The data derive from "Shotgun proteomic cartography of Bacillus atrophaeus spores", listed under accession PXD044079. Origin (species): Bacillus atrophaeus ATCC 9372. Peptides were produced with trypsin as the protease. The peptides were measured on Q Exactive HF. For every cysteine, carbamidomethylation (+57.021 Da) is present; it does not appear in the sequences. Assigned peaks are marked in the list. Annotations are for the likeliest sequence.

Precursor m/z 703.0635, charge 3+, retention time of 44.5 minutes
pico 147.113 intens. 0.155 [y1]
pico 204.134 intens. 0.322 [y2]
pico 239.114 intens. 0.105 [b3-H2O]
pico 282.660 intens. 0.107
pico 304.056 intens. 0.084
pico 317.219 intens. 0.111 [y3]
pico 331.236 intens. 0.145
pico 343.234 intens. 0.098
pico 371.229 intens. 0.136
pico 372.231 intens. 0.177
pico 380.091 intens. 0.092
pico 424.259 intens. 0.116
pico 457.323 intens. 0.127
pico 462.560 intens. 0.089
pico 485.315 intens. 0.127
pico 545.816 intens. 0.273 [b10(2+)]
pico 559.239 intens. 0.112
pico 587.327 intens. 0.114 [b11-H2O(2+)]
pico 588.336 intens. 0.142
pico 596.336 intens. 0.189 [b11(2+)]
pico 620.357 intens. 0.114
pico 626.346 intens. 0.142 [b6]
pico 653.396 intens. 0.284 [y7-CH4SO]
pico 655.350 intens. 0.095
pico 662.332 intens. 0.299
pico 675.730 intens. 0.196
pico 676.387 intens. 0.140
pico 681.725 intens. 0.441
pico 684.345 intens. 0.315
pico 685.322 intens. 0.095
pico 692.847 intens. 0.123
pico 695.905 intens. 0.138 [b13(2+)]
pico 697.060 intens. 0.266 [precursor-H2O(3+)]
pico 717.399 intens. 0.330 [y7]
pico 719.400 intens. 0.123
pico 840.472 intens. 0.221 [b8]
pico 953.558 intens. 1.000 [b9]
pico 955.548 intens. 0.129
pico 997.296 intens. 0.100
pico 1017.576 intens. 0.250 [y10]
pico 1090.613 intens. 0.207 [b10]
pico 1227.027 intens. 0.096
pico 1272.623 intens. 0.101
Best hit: AANRVNITIHTAKPGM(+15.99)VIGK
Confidence in the match: very likely, 90%
Also possible: n/a
Modified residues: oxidation on M16
Formula: C91H159N29O26S
Theoretical neutral mass: 2106.1732 Da
Precursor error: -2.1 ppm
Explained intensity: 51%
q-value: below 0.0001
Protein match: Small ribosomal subunit protein uS3 (rpsC, A0ABM5M3U0)
Position in protein: 59-78
Organism: Bacillus atrophaeus
Measured neutral mass: 2106.169 Da
Order not fixed by the main ion series: A1-N6, I7-T8, A12-K13, P14-V17